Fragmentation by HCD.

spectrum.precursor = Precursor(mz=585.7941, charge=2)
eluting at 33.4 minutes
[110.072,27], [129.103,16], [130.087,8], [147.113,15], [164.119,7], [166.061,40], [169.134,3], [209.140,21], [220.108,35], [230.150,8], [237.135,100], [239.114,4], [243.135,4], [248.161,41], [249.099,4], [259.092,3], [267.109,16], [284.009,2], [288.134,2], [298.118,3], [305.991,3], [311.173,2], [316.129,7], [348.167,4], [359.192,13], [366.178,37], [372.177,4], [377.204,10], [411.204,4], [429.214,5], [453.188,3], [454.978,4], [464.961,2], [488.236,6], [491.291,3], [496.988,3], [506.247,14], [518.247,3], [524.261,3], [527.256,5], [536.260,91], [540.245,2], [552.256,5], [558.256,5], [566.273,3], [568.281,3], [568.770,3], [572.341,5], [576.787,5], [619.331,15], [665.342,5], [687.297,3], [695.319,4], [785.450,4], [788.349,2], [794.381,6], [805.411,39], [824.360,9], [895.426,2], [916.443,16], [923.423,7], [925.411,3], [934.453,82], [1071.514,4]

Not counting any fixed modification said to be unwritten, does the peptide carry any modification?
No, none.

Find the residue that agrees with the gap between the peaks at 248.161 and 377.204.
A difference of 129.043 is observed; it matches glutamate (E), residue mass 129.043.

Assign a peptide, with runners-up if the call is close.
VHEWLEETK [firm]

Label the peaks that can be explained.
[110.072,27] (imm. H), [129.103,16] (y1-H2O), [130.087,8] (y1-NH3), [147.113,15] (y1), [164.119,7] (?), [166.061,40] (?), [169.134,3] (?), [209.140,21] (a2), [220.108,35] (?), [230.150,8] (y2-H2O), [237.135,100] (b2), [239.114,4] (internal HE-CO), [243.135,4] (internal LE), [248.161,41] (y2), [249.099,4] (internal HE-H2O), [259.092,3] (internal EE), [267.109,16] (internal HE), [284.009,2] (?), [288.134,2] (internal EW-CO), [298.118,3] (internal EW-H2O), [305.991,3] (?), [311.173,2] (?), [316.129,7] (internal EW), [348.167,4] (b3-H2O), [359.192,13] (y3-H2O), [366.178,37] (b3), [372.177,4] (internal LEE), [377.204,10] (y3), [411.204,4] (internal EWL-H2O), [429.214,5] (internal EWL), [453.188,3] (internal HEW), [454.978,4] (?), [464.961,2] (?), [488.236,6] (y4-H2O), [491.291,3] (?), [496.988,3] (?), [506.247,14] (y4), [518.247,3] (?), [524.261,3] (a4), [527.256,5] (y8-H2O++), [536.260,91] (y8++), [540.245,2] (?), [552.256,5] (b4), [558.256,5] (internal EWLE), [566.273,3] (internal HEWL), [568.281,3] (?), [568.770,3] (?), [572.341,5] (?), [576.787,5] (precursor-H2O++), [619.331,15] (y5), [665.342,5] (b5), [687.297,3] (?), [695.319,4] (?), [785.450,4] (?), [788.349,2] (?), [794.381,6] (b6), [805.411,39] (y6), [824.360,9] (?), [895.426,2] (a7), [916.443,16] (y7-H2O), [923.423,7] (b7), [925.411,3] (?), [934.453,82] (y7), [1071.514,4] (y8)